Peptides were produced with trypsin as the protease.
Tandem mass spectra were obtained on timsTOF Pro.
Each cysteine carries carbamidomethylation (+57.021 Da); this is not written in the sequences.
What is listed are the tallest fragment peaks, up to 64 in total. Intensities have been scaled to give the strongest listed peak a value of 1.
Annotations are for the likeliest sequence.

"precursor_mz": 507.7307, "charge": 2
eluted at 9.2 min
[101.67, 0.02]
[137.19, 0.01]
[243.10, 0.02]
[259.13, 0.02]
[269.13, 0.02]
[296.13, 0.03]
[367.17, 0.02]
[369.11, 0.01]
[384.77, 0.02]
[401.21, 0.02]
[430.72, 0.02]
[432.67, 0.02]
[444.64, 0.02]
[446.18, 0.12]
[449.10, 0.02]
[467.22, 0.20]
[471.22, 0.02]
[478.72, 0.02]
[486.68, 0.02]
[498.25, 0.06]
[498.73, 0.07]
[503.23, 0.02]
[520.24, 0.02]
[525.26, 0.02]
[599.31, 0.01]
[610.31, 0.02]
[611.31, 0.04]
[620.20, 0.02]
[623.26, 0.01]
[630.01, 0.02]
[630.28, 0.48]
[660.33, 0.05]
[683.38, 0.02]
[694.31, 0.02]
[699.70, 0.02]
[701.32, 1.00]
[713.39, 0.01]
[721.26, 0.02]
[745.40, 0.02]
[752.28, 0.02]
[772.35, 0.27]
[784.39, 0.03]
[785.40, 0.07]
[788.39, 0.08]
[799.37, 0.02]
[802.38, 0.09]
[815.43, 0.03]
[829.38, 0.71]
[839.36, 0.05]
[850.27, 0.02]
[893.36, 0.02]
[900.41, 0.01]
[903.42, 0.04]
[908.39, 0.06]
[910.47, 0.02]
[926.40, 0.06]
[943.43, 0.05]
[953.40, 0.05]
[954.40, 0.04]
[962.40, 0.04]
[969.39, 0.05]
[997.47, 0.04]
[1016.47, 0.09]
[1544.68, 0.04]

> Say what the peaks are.
ion	m/z
y5	701.32
y7	829.38
y4	630.28
y6	772.35
y3	467.22
parent-H2O²⁺	498.73
y8-NH3	926.40
y8	943.43
b4-H2O	296.13
b3	243.10
b5-H2O	367.17

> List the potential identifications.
{"ANGAAYYER": 0.99}

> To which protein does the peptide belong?
60S ribosomal protein L13a (PDIGIT_LOCUS6238, A0A9W4XQ08), residues 216 to 224.

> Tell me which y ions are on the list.
y3, y4, y5, y6, y7 and y8.

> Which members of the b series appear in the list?
b3.

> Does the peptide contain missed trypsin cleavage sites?
None were missed.